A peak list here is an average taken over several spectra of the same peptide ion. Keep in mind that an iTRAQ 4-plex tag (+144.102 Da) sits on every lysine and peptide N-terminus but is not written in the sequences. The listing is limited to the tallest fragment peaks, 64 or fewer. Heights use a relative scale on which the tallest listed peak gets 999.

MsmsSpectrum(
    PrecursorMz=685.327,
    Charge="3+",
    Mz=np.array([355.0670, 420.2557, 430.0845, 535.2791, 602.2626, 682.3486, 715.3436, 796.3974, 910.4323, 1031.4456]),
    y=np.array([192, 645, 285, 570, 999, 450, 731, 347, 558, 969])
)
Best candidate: NDNNINSDINNFDEK [99%]
Formula: C79[13C]6H132N24[15N]2O33
Backbone bonds with an ion: 8 of 14
Residues the ladder does not order: N1-N4, N6-D8, E14-K15
Peak identities:
y2 420.2557
y3 535.2791
b4 602.2626
y4 682.3486
b5 715.3436
y5 796.3974
y6 910.4323
b8 1031.4456

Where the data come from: This sample is of Plasmodium falciparum origin. Tandem mass spectra were obtained by HCD.